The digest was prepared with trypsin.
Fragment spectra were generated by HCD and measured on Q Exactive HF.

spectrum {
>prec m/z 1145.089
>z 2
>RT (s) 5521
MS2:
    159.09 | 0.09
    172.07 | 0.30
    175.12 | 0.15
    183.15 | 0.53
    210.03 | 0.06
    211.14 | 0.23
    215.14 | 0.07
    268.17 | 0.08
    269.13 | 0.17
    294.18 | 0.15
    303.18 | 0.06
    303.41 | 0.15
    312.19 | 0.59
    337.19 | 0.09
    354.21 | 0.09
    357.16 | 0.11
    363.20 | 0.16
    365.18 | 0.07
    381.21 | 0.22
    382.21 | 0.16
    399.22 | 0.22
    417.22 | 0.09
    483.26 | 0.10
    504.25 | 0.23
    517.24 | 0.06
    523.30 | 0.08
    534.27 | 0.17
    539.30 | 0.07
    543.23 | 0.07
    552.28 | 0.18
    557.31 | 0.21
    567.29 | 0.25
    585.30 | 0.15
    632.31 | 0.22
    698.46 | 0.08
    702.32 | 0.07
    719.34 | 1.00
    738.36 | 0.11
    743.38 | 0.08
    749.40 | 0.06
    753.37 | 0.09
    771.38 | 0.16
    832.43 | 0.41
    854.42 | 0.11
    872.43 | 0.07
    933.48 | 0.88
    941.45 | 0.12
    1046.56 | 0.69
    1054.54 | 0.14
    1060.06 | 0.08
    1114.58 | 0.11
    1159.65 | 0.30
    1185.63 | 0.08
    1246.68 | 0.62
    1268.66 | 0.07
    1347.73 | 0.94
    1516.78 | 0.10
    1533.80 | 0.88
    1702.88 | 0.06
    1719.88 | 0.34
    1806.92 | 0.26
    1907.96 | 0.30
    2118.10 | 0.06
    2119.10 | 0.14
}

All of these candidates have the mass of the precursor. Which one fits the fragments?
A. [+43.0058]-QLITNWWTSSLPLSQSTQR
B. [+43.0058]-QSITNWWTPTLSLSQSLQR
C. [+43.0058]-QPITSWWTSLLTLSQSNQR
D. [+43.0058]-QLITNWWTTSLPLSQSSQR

Answer C: [+43.0058]-QPITSWWTSLLTLSQSNQR.

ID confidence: very likely
Ions assigned: 175.12 [y(1)], 303.18 [y(2)], 417.22 [y(3)], 504.25 [y(4)], 632.31 [y(5)], 719.34 [y(6)], 832.43 [y(7)], 933.48 [y(8)], 1046.56 [y(9)], 1159.65 [y(10)], 1246.68 [y(11)], 1347.73 [y(12)], 1533.80 [y(13)], 1719.88 [y(14)], 1806.92 [y(15)], 1907.96 [y(16)], 2118.10 [y(18)], 172.07 [b(1)], 269.13 [b(2)], 382.21 [b(3)], 483.26 [b(4)], 702.32 [y(6)-NH3], 1516.78 [y(13)-NH3], 365.18 [b(3)-NH3], 552.28 [b(5)-H2O], 738.36 [b(6)-H2O], 354.21 [a(3)], 183.15 [int. PI-CO], 211.14 [int. PI], 215.14 [int. IT], 294.18 [int. PIT-H2O], 312.19 [int. PIT], 399.22 [int. PITS], 585.30 [int. PITSW], 771.38 [int. PITSWW], 159.09 [imm W], 2119.10 [y(18) 13C]